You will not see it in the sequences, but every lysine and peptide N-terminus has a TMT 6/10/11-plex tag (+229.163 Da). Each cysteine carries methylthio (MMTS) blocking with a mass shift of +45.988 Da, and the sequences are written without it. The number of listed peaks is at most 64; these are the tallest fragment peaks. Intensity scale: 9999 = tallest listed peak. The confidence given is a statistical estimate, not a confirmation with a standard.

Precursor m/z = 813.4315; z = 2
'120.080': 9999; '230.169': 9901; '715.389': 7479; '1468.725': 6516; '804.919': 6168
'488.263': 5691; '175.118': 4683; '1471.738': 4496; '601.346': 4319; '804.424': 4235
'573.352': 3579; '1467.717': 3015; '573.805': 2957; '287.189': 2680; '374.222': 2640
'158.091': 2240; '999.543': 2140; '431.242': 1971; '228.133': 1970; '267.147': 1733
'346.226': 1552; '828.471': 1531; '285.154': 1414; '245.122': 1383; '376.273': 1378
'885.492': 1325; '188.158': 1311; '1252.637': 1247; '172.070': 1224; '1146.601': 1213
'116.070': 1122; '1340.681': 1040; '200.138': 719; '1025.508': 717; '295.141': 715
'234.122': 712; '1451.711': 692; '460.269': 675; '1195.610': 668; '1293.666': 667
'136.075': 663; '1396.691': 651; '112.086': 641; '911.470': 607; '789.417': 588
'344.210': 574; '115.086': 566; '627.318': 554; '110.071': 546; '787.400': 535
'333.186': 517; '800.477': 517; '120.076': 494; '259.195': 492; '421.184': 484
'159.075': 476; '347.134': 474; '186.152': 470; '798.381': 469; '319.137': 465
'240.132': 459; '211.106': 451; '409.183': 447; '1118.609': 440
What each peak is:
175.118: y_1 +R
333.186: y_3 +AS
627.318: y_5 +FF
798.381: y_7 +GN
911.470: y_8 +L
1025.508: y_9 +N
1195.610: y_11 +GL
1252.637: y_12 +G
287.189: b_1 +G
374.222: b_2 +S
431.242: b_3 +G
488.263: b_4 +G
601.346: b_5 +L
715.389: b_6 +N
828.471: b_7 +L
885.492: b_8 +G
999.543: b_9 +N
1146.601: b_10 +F
1293.666: b_11 +F
158.091: y_1-NH3
245.122: y_2-NH3
259.195: a_1
346.226: a_2
460.269: a_4
573.352: a_5
800.477: a_7
1118.609: a_10
804.424: parent-H2O++
804.919: parent-NH3++
159.075: int. AS
172.070: int. GN
200.138: int. LN-CO
228.133: int. LN
267.147: int. FF-CO
285.154: int. GLN
295.141: int. FF
319.137: int. GNF
409.183: int. NFF
112.086: imm. R-NH3
120.080: imm. F
230.169: cleaved tag
Match: GSGGLNLGNFFASR
ID confidence: firm, 99%
PTMs: only the fixed ones
Chemical formula: C69[13C]4H113N20[15N]O21
Error: -2.5 ppm
Intensity explained: 75%
Observed mass: 1624.848 Da
Residues the ladder does not order: A12-S13

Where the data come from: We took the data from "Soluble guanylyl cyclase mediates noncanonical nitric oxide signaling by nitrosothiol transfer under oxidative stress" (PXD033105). The study covers Mus musculus and Rattus norvegicus. The digestion used trypsin. Spectra were acquired on Q Exactive HF.